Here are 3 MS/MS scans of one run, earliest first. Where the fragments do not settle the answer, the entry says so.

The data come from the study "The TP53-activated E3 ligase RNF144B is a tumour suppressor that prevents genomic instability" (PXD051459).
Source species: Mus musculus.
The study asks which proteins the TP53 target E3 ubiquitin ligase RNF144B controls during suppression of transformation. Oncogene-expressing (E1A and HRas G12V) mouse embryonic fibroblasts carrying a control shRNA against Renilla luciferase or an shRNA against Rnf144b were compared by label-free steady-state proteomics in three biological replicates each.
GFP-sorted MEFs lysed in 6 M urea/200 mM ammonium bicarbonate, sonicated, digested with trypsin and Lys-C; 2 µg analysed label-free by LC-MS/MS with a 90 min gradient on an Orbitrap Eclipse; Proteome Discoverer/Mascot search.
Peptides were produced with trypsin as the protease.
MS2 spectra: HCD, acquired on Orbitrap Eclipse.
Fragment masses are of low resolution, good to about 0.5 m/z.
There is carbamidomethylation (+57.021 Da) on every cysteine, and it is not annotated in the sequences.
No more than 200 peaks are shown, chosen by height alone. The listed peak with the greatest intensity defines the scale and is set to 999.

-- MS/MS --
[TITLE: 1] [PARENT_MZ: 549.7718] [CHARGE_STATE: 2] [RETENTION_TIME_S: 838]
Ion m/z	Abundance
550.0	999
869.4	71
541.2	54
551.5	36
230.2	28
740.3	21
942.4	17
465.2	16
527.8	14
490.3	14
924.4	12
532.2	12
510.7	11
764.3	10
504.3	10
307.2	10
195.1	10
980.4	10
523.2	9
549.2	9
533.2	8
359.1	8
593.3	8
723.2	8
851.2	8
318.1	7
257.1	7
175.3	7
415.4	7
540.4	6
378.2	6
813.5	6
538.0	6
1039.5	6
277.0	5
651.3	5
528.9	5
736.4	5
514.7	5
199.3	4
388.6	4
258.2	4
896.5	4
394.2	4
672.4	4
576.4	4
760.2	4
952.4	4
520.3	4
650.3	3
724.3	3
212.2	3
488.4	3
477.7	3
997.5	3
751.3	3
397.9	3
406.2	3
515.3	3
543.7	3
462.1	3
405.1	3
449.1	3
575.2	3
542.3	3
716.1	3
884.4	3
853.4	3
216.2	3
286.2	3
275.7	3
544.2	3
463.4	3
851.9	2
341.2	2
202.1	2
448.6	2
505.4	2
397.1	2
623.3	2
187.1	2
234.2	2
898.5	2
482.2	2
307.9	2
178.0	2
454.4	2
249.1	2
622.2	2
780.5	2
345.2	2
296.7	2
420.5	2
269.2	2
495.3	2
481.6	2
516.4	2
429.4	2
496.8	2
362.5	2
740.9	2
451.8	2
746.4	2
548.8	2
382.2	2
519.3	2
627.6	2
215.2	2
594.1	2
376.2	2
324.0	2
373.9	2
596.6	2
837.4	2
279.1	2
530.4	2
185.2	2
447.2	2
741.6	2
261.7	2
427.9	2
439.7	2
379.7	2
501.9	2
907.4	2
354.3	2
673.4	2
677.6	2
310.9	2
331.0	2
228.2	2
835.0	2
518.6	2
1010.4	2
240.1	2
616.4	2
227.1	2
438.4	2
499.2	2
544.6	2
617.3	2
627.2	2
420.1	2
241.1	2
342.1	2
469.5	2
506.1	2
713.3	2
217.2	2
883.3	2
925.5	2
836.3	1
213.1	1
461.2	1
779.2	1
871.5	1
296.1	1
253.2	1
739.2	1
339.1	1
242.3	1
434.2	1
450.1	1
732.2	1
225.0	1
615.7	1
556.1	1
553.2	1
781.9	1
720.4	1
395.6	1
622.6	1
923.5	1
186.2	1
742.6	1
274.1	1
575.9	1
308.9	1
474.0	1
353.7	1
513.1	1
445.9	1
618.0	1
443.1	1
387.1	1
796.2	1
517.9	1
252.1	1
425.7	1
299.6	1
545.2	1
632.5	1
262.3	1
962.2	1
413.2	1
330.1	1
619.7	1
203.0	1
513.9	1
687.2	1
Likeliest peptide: REYTTICR, 0.90
Assigned peaks: parent-H2O++ 541.2, y7 942.4, b7 924.4, b6 764.3, y2-NH3 318.1, y6 813.5, b5 651.3, b2 286.2, b2-NH3 269.2, b6-H2O 746.4, b7 iso1 925.5

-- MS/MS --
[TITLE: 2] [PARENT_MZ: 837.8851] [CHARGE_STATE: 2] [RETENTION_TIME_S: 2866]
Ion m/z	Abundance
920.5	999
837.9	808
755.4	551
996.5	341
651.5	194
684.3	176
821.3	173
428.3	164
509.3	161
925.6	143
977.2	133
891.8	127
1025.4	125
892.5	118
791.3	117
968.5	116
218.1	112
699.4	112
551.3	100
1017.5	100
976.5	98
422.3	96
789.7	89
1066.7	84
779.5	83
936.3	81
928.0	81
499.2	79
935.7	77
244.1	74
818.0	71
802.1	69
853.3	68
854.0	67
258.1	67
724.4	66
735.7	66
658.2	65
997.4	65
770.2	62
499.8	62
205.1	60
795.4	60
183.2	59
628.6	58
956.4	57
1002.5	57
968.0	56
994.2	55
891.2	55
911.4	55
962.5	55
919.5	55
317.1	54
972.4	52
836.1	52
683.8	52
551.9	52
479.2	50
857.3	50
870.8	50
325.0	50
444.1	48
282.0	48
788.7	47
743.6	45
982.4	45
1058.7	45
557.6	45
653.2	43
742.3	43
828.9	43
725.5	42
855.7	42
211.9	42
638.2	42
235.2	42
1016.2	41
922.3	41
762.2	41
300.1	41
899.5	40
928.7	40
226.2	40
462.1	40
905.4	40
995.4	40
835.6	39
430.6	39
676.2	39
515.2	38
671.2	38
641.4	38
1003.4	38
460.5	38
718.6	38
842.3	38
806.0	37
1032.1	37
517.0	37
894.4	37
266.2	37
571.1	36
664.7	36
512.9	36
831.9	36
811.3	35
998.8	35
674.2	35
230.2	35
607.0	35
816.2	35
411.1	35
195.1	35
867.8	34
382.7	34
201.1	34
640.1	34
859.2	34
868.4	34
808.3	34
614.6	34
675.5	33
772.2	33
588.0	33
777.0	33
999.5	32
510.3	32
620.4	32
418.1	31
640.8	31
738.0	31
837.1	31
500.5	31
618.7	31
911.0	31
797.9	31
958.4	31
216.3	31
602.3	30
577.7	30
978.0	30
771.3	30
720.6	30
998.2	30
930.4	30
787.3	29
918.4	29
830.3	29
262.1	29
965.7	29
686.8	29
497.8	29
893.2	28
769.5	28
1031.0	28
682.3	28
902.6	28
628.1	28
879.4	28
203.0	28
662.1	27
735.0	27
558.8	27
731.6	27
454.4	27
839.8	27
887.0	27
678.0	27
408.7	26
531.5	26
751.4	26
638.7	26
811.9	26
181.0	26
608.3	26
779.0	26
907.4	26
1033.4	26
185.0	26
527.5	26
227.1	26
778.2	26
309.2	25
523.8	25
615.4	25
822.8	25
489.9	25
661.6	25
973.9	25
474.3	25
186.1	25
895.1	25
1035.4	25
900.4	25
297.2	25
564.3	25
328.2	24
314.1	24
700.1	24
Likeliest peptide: unidentified

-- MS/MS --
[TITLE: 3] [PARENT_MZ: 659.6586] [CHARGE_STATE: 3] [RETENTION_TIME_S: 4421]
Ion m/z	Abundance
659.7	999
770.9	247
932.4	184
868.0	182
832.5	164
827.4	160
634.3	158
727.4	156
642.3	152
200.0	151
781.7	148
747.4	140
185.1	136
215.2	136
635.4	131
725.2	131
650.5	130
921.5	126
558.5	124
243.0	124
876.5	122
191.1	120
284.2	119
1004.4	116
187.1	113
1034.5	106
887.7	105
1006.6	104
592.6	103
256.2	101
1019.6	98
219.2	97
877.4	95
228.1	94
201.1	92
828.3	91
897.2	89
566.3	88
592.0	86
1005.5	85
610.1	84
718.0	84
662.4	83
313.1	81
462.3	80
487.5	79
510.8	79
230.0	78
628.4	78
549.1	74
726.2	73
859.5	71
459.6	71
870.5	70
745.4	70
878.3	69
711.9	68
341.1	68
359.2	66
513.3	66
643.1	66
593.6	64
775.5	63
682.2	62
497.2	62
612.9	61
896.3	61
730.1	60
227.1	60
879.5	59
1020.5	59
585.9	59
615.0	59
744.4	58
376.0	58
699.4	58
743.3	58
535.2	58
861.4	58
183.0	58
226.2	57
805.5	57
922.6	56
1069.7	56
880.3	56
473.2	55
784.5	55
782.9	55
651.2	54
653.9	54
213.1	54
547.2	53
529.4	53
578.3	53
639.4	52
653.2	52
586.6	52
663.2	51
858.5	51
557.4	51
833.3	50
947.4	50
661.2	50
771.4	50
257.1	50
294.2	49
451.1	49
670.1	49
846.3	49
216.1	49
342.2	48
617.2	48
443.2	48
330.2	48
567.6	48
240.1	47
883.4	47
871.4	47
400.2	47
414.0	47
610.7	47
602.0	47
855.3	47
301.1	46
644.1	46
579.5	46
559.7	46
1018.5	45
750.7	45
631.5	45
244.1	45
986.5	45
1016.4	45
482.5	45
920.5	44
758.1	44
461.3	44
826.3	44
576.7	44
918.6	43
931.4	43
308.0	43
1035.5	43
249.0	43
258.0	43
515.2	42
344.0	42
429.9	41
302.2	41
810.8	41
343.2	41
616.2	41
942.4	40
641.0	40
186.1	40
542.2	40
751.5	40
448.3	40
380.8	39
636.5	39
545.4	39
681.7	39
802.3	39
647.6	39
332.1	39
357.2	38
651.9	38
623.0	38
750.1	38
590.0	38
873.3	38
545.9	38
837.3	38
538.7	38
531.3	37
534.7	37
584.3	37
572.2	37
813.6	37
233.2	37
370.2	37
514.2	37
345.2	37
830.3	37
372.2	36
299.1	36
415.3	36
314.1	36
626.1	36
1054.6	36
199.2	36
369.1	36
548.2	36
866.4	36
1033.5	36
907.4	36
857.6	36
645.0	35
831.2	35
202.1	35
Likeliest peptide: no confident match